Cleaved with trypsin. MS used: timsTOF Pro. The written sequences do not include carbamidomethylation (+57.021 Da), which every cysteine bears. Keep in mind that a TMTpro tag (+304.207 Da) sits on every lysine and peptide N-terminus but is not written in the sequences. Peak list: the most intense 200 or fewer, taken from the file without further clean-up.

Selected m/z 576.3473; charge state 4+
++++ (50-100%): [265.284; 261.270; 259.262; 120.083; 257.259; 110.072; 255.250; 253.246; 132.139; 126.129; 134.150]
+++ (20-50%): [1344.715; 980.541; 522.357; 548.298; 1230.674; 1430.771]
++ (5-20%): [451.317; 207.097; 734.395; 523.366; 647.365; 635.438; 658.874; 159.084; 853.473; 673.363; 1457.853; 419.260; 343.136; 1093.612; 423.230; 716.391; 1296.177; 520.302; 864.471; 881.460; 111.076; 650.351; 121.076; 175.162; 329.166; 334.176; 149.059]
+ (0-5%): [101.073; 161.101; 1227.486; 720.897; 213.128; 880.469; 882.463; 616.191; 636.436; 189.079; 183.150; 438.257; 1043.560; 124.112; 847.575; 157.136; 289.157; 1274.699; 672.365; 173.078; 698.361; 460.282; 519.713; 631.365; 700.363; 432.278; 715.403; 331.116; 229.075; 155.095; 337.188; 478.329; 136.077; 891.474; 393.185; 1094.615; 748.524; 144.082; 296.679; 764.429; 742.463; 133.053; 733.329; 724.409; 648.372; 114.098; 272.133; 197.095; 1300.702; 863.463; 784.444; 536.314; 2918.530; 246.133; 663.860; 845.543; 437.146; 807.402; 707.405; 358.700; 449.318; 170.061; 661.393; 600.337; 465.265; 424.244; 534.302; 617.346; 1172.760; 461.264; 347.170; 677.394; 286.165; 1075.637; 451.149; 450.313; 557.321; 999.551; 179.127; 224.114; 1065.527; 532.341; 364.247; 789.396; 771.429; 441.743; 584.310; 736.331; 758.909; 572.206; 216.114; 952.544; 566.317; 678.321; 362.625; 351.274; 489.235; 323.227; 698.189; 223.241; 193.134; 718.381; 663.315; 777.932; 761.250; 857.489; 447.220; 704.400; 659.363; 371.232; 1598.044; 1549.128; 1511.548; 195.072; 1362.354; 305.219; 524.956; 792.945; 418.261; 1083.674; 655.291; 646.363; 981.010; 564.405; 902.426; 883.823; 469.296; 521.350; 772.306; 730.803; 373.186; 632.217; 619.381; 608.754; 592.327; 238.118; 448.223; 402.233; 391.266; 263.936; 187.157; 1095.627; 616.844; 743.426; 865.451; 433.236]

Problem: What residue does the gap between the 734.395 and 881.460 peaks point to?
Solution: The residue mass of phenylalanine (F) is 147.068, which matches the gap of 147.065.

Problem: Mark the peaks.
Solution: y_1 (451.32) | y_2 (522.36) | y_3 (635.44) | y_4 (748.52) | b_1 (419.26) | b_2 (548.30) | b_3 (647.37) | b_4 (734.40) | b_5 (881.46) | b_6 (980.54) | b_7 (1093.61) | b_8 (1230.67) | b_9 (1344.72) | b_11++ (777.93) | b_4-H2O (716.39) | b_5-H2O (863.46) | b_9-H2O++ (663.86) | b_10-NH3++ (720.90) | a_1 (391.27) | a_2 (520.30) | a_5 (853.47) | a_6 (952.54) | int VSF (334.18) | imm H (110.07) | imm F (120.08) | reporter ion (126.13) | reporter ion (132.14) | reporter ion (134.15) | imm H iso1 (111.08) | y_3 iso1 (636.44) | b_3 iso1 (648.37) | b_5 iso1 (882.46) | b_7 iso1 (1094.62) | b_7 iso2 (1095.63)

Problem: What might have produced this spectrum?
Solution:
  NEVSFVIHNLPIIAK, probability 0.99

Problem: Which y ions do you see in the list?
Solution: y1, y2, y3 and y4.